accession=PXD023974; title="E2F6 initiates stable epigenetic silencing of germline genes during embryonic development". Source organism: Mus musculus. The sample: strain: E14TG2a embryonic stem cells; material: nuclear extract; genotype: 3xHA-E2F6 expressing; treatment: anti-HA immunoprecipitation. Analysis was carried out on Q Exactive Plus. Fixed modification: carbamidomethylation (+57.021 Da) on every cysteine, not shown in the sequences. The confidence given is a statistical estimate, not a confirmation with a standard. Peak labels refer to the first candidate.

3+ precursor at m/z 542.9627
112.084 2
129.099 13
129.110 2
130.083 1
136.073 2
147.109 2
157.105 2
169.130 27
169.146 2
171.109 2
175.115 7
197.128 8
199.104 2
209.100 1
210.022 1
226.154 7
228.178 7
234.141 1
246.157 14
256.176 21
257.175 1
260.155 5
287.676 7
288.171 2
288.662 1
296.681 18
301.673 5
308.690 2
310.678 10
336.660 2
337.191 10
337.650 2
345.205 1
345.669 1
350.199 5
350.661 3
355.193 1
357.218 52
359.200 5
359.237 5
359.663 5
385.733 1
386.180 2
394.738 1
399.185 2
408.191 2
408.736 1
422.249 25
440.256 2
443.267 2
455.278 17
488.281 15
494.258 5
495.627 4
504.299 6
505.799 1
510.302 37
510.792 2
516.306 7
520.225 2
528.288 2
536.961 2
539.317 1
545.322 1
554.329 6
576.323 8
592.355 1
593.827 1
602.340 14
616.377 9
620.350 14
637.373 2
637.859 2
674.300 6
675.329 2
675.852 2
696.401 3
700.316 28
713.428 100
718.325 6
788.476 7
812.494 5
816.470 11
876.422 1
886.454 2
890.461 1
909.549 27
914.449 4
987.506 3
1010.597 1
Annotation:
| m/z | ion |
|---|---|
| 112.084 | imm R-NH3 |
| 129.110 | imm R |
| 157.105 | y1-H2O |
| 169.130 | internal-VP-CO |
| 171.109 | internal-PT-CO |
| 175.115 | y1 |
| 197.128 | internal-VP |
| 199.104 | internal-PT |
| 226.154 | internal-PK |
| 228.178 | a2 |
| 256.176 | b2 |
| 257.175 | b2 M+1 |
| 260.155 | b5-H3PO4(2+) |
| 308.690 | y5(2+) |
| 310.678 | b6-H3PO4(2+) |
| 337.191 | internal-PKE-H2O |
| 350.661 | b6-H2O(2+) |
| 355.193 | internal-PKE |
| 357.218 | y6(2+) |
| 359.200 | b7-H3PO4(2+) |
| 359.237 | y3 |
| 359.663 | b6(2+) |
| 399.185 | b7-H2O(2+) |
| 408.191 | b7(2+) |
| 408.736 | b8-H3PO4(2+) |
| 422.249 | b4-H3PO4 |
| 455.278 | y8(2+) |
| 488.281 | y4 |
| 505.799 | y9(2+) |
| 510.302 | p-H3PO4(3+) |
| 520.225 | b4 |
| 536.961 | p-H2O(3+) |
| 539.317 | internal-PKEAI |
| 545.322 | y10-H2O(2+) |
| 554.329 | y10(2+) |
| 616.377 | y5 |
| 620.350 | b6-H3PO4 |
| 637.373 | y12-H3PO4(2+) |
| 696.401 | y6-NH3 |
| 700.316 | b6-H2O |
| 713.428 | y6 |
| 718.325 | b6 |
| 812.494 | y7 |
| 816.470 | b8-H3PO4 |
| 886.454 | a8 |
| 909.549 | y8 |
| 914.449 | b8 |
| 1010.597 | y9 |
Assignment: RVPS[+79.9663]PTPVPKEAIR
Estimated confidence: very strong, 99%
Modified residues: phosphorylation on S4
Chemical formula: C69H120N21O22P
Calculated monoisotopic mass: 1625.8654 Da
Share of listed intensity explained: 76%
Backbone bonds with an ion: 10 of 13
Source protein: Serine/arginine repetitive matrix protein 2 (Srrm2, Q8BTI8)
Location: 2532-2545
Protein's organism: Mus musculus